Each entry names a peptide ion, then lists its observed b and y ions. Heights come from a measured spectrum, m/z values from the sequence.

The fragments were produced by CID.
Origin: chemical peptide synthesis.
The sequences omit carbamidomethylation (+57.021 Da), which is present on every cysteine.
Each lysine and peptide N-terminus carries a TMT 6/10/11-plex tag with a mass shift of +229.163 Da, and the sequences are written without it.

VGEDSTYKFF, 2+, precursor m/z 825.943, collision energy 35
mass=313.15;height=1.00 [y2+]
mass=329.24;height=12.00 [b1+]
mass=386.26;height=5.00 [b2+]
mass=515.30;height=18.01 [b3+]
mass=630.33;height=93.99 [b4+]
mass=670.41;height=100.00 [y3+]
mass=717.36;height=6.00 [b5+]
mass=743.40;height=68.02 [b9++]
mass=818.41;height=2.00 [b6+]
mass=833.48;height=8.00 [y4+]
mass=934.52;height=8.00 [y5+]
mass=981.47;height=8.00 [b7+]
mass=1021.56;height=85.99 [y6+]
mass=1136.58;height=18.99 [y7+]
mass=1265.63;height=4.00 [y8+]
mass=1322.65;height=30.00 [y9+]

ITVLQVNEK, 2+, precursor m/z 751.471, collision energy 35
mass=343.25;height=46.00 [b1+]
mass=359.72;height=1.00 [y4++]
mass=376.28;height=46.00 [y1+]
mass=444.30;height=54.00 [b2+]
mass=505.32;height=20.00 [y2+]
mass=543.37;height=68.99 [b3+]
mass=619.36;height=74.02 [y3+]
mass=656.45;height=68.99 [b4+]
mass=718.43;height=68.02 [y4+]
mass=784.51;height=71.00 [b5+]
mass=846.49;height=66.02 [y5+]
mass=883.58;height=42.99 [b6+]
mass=959.57;height=100.00 [y6+]
mass=997.62;height=16.00 [b7+]
mass=1058.64;height=36.01 [y7+]
mass=1126.67;height=30.00 [b8+]
mass=1159.69;height=100.00 [y8+]

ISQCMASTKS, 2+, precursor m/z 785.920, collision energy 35
mass=343.25;height=22.00 [b1+]
mass=430.29;height=11.00 [b2+]
mass=463.31;height=10.00 [y2+]
mass=558.34;height=14.00 [b3+]
mass=564.36;height=14.00 [y3+]
mass=651.39;height=27.00 [y4+]
mass=718.38;height=18.99 [b4+]
mass=722.42;height=32.01 [y5+]
mass=733.40;height=100.00 [b9++]
mass=849.42;height=17.00 [b5+]
mass=853.47;height=18.99 [y6+]
mass=920.45;height=22.00 [b6+]
mass=1007.49;height=14.00 [b7+]
mass=1013.50;height=27.00 [y7+]
mass=1108.53;height=8.00 [b8+]
mass=1141.55;height=11.00 [y8+]
mass=1228.59;height=56.98 [y9+]

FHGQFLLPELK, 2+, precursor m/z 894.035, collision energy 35
mass=376.28;height=12.00 [y1+]
mass=377.24;height=11.00 [b1+]
mass=423.73;height=1.00 [b5++]
mass=480.27;height=1.00 [b6++]
mass=489.36;height=18.01 [y2+]
mass=514.30;height=12.00 [b2+]
mass=571.32;height=6.00 [b3+]
mass=618.40;height=3.00 [y3+]
mass=699.38;height=14.00 [b4+]
mass=705.92;height=5.00 [y10++]
mass=715.46;height=100.00 [y4+]
mass=828.54;height=24.00 [y5+]
mass=846.45;height=16.00 [b5+]
mass=941.62;height=13.00 [y6+]
mass=959.53;height=29.00 [b6+]
mass=1072.61;height=52.98 [b7+]
mass=1088.69;height=12.00 [y7+]
mass=1216.75;height=4.00 [y8+]
mass=1273.77;height=13.00 [y9+]
mass=1298.71;height=9.00 [b9+]
mass=1410.83;height=9.00 [y10+]
mass=1411.79;height=12.00 [b10+]

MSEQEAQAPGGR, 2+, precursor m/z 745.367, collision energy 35
mass=232.14;height=1.00 [y2+]
mass=289.16;height=1.00 [y3+]
mass=361.21;height=27.00 [b1+]
mass=386.21;height=49.00 [y4+]
mass=448.24;height=18.01 [b2+]
mass=457.25;height=24.00 [y5+]
mass=577.29;height=49.00 [b3+]
mass=585.31;height=11.00 [y6+]
mass=656.35;height=99.02 [y7+]
mass=705.34;height=34.01 [b4+]
mass=785.39;height=20.00 [y8+]
mass=834.39;height=85.99 [b5+]
mass=905.42;height=34.01 [b6+]
mass=913.45;height=46.00 [y9+]
mass=1033.48;height=83.98 [b7+]
mass=1042.49;height=18.99 [y10+]
mass=1104.52;height=100.00 [b8+]
mass=1129.52;height=77.98 [y11+]
mass=1258.59;height=2.00 [b10+]
mass=1315.61;height=13.00 [b11+]